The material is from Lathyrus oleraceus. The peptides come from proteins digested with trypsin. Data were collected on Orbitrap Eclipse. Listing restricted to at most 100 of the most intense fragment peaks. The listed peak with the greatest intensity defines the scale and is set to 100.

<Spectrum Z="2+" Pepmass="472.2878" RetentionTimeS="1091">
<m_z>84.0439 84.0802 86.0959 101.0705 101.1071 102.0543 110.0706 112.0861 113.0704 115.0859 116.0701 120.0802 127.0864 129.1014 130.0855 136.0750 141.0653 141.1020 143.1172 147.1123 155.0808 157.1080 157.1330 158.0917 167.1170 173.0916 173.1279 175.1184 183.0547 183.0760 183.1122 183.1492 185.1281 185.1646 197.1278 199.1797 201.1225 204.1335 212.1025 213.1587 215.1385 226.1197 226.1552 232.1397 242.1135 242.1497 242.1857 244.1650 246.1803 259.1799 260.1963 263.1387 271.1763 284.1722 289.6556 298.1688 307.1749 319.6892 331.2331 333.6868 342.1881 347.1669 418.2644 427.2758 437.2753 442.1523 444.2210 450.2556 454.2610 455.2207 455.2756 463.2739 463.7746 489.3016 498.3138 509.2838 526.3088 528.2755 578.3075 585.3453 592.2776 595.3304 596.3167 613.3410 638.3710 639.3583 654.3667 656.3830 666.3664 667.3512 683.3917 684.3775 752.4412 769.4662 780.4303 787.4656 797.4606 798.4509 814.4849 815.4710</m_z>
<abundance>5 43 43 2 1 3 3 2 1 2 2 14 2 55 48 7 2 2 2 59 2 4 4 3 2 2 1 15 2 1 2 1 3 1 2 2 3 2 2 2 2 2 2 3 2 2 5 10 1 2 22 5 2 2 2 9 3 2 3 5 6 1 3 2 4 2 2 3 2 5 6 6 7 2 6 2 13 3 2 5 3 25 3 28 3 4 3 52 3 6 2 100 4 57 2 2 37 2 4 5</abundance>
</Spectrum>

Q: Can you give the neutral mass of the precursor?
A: 942.561 Da, where the mass equals 2 times (m/z − 1.00728).

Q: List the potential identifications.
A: RNALASALK, probability 99%

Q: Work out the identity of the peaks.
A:
147.1123	y1
260.1963	y2
331.2331	y3
418.2644	y4
489.3016	y5
787.4656	y8
342.1881	b3
455.2756	b4
526.3088	b5
613.3410	b6
307.1749	b6^2
684.3775	b7
797.4606	b8
129.1014	y1-18
130.0855	y1-17
242.1857	y2-18
201.1225	y4-17^2
509.2838	b5-17
595.3304	b6-18
596.3167	b6-17
298.1688	b6-18^2
666.3664	b7-18
667.3512	b7-17
333.6868	b7-18^2
780.4303	b8-17
427.2758	a4
498.3138	a5
585.3453	a6
656.3830	a7
769.4662	a8
463.7746	parent-17^2
157.1330	int(AL-28)
185.1281	int(AL)
84.0802	immonium K-17
86.0959	immonium L/I
101.1071	immonium K
112.0861	immonium R-17

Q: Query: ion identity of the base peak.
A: The signal at m/z 684.3775 corresponds to b7, namely the first 7 residues (RNALASA), charge 1+.

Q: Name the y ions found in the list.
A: y1, y2, y3, y4, y5 and y8.

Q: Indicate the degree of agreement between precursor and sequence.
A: From the calculated m/z, 472.2878, an error of 0.0 ppm follows.